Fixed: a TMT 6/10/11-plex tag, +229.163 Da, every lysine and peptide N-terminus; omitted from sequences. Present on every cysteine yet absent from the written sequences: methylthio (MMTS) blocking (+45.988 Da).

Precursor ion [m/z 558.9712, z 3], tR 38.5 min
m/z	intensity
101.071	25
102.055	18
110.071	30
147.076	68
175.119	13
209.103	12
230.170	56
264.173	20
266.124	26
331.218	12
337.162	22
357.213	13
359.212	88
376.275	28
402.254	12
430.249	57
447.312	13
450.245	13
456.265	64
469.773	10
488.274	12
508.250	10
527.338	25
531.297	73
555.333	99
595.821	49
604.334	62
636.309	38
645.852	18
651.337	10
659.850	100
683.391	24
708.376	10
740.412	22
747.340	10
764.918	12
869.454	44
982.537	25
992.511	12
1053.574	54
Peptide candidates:
1) EPVQGEIAHQPLQ [99%]
Formula: C71[13C]4H120N19[15N]O23
Bond coverage: 12 of 12
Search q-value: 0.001
Order not shown by the fragments: none
Labelled peaks: 147.08 y1+, 357.21 y3+, 992.51 y9+, 359.21 b1+, 456.27 b2+, 555.33 b3+, 683.39 b4+, 740.41 b5+, 869.45 b6+, 982.54 b7+, 1053.57 b8+, 595.82 b9++, 659.85 b10++, 708.38 b11++, 764.92 b12++, 651.34 b10-NH3++, 331.22 a1+, 527.34 a3+, 209.10 int. AH, 266.12 int. HQ, 337.16 int. AHQ, 450.25 int. IAHQ, 101.07 Imm-Q, 102.06 Imm-E, 110.07 Imm-H, 230.17 whole tag

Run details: Derived from Mus musculus. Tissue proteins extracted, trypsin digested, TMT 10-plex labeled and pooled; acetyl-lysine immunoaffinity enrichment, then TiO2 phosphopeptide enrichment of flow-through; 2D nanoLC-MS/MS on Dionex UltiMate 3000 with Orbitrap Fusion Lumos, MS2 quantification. The sample: strain: C57BL/6J; material: quadriceps muscle; extract: TiO2 phosphopeptide enrichment (acetyl-lysine flow-through); sex: female; mixed groups: young, aged, aged + Corylin, pooled reference. Proteolysis was carried out with trypsin. Acquired on Orbitrap Fusion Lumos.